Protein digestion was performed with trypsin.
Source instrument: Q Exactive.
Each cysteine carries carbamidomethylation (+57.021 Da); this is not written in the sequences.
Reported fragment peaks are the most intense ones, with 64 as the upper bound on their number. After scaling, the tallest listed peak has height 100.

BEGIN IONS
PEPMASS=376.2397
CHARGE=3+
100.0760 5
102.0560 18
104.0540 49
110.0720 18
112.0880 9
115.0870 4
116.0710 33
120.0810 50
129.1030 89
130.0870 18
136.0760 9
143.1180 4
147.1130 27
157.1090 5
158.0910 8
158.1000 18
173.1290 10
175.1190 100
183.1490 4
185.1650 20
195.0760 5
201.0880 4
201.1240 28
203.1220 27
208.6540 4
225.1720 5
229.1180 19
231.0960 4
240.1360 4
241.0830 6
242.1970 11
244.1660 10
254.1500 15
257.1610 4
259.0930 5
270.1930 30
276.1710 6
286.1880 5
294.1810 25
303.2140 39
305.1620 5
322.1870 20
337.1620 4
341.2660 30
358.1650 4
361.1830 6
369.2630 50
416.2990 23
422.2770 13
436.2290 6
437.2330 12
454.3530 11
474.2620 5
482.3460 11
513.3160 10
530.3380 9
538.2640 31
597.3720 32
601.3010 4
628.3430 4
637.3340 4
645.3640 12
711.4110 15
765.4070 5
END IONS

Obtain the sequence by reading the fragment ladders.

With m/z 376.2397 and charge 3+, the precursor has a neutral mass of 1125.697 Da.

y ladder from the C-terminus, baseline water + proton = 19.018:
y1 175.1190: +156.1012 = R
y2 303.2140: +128.0950 = K
y3 416.2990: +113.0850 = L/I
y4 530.3380: +114.0390 = N
y5 645.3640: +115.0260 = D
The last y ion falls 481.34 short of MH+, which corresponds to residues not identified by this step

Reading the b ions from the N-terminus, with a proton (1.007) as the start:
b2 270.1930: +269.1857 = a gap, perhaps L/I + R
b3 369.2630: +99.0700 = V
b4 482.3460: +113.0830 = L/I
b5 597.3720: +115.0260 = D
b6 711.4110: +114.0390 = N
Subtract the last b ion from the whole peptide (MH+, less water): 397.28 = residues not identified by this step

These singly charged ions give only part of the sequence: [gap 269.1857]VLDNLKR. Mass does not tell L from I, so L stands for either.

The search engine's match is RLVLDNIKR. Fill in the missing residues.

269.1857 Da is RL, whose residues add up to 269.185.
Its calculated mass is 1125.698 Da, and the precursor gives 1125.697.

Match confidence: confident
Marked peaks: imm R-NH3 112.0880, y1-H2O+ 157.1090, y1-NH3+ 158.0910, y1+ 175.1190, y3++ 208.6540, a2+ 242.1970, y4-NH3++ 257.1610, b2+ 270.1930, y2-NH3+ 286.1880, y2+ 303.2140, a3+ 341.2660, b3+ 369.2630, y3+ 416.2990, a4+ 454.3530, b4+ 482.3460, y4-NH3+ 513.3160, y4+ 530.3380, b5+ 597.3720, y5-NH3+ 628.3430, y5+ 645.3640, b6+ 711.4110